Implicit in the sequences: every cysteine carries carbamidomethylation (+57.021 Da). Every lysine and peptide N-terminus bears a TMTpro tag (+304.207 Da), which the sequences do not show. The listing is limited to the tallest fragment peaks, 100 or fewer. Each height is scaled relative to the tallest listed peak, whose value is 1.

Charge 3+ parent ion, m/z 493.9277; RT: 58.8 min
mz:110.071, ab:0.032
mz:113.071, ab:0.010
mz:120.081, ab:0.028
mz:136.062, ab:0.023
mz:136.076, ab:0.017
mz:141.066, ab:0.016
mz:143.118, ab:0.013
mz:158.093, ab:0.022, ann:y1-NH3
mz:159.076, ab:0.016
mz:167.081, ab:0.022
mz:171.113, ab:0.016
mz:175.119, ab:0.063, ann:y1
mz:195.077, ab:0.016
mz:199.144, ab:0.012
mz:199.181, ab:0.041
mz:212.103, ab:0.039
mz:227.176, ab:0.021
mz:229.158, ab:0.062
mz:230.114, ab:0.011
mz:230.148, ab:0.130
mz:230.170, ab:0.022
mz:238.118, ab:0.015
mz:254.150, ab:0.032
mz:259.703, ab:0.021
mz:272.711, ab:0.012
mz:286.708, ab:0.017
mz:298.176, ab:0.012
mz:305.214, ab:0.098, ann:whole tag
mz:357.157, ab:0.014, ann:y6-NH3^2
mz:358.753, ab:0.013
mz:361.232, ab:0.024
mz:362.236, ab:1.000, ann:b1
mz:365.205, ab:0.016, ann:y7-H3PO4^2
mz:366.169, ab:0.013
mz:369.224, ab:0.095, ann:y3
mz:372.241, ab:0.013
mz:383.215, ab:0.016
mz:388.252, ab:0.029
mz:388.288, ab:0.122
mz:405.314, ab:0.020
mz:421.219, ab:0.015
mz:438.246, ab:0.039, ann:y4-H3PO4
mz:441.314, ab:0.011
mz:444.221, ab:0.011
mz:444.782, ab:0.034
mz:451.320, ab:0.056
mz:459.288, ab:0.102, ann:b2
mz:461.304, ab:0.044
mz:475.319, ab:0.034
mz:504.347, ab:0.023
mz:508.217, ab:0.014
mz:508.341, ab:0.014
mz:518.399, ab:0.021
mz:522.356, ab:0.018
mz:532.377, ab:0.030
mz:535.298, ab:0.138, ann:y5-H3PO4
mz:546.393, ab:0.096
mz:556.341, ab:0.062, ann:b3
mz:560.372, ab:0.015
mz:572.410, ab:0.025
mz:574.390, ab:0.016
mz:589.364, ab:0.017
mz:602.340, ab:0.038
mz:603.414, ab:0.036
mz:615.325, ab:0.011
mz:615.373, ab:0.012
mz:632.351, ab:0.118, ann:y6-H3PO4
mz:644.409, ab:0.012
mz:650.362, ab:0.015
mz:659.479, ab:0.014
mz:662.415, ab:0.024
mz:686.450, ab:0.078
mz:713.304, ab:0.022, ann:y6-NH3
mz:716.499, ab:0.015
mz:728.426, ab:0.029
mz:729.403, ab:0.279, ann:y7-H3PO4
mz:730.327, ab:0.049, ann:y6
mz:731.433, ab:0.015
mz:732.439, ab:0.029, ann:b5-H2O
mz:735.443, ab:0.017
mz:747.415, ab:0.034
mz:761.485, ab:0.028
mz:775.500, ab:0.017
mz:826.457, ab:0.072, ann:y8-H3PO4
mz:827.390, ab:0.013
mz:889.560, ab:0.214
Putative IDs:
1) GPPPPPPS(+79.97)PPR, confident, 99%
Modified residues: phosphorylation on S8; Molecular formula: C59[13C]7H104N15[15N]2O19P; Organism: Rattus norvegicus; Precursor neutral mass: 1478.761 Da; Stretches of unproven order: P6-S8

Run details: Derived from Rattus norvegicus. Conditions of this sample: material: hippocampus; time: young adult (8 weeks old at start); extract: phosphopeptide enrichment; tmt mix: ethanol gavage and water gavage rats; fraction: 10. Proteolysis was carried out with trypsin. Instrument: Q Exactive HF.